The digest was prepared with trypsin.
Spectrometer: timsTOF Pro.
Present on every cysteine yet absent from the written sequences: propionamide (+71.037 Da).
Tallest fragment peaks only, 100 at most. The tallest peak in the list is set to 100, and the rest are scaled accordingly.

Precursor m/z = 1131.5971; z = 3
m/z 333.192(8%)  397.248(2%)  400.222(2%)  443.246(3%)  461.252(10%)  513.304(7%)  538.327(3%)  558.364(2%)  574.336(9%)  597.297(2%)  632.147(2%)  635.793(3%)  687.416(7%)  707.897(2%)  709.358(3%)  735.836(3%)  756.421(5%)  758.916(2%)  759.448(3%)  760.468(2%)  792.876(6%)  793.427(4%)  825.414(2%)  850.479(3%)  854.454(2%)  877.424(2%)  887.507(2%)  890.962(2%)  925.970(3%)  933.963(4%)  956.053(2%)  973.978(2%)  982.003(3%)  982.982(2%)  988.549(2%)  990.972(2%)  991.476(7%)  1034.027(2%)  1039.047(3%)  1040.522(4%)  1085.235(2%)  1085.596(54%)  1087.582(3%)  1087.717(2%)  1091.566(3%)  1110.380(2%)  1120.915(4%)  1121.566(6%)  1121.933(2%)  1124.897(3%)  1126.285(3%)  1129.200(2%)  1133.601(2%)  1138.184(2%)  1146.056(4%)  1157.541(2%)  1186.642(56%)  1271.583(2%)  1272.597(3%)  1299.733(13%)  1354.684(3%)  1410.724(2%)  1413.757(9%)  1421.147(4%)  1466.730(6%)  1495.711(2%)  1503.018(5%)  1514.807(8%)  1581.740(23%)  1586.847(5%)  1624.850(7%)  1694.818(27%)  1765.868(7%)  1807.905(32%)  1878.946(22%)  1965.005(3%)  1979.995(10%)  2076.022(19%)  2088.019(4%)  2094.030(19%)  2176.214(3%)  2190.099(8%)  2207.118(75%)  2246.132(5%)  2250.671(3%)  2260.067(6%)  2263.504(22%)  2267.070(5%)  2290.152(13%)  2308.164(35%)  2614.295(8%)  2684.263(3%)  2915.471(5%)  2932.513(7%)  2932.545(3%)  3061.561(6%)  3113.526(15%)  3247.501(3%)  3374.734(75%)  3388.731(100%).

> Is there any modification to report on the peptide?
None to report.

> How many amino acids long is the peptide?
30 residues in total.

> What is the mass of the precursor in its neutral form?
M = (m/z − 1.00728) × 3 = 3391.769 Da.

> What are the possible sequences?
1. ICTLVHTAMDNPVDLIATNITPTEALLQWK (almost certain, 99%)

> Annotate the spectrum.
y2 333.192
internal IATN 400.222
y3 461.252
internal PVDLI 538.327
y4 574.336
b11 2+ 635.793
y5 687.416
y14 2+ 793.427
y7 887.507
y8 988.549
y9 1085.596
b21-NH3 2+ 1146.056
y10 1186.642
y11 1299.733
y12 1413.757
b13 1466.730
y13 1514.807
b14 1581.740
b15 1694.818
b16 1807.905
b17 1878.946
b18 1979.995
b19-H2O 2076.022
b19 2094.030
b20-NH3 2190.099
b20 2207.118
b21-H2O 2290.152
b21 2308.164
b27-NH3 2915.471
b27 2932.513

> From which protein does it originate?
Tenascin-R (TNR, Q92752), residues 945 to 974.

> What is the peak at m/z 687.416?
The annotation at m/z 687.416 is y5, which stands for the last 5 residues (LLQWK), charge 1+.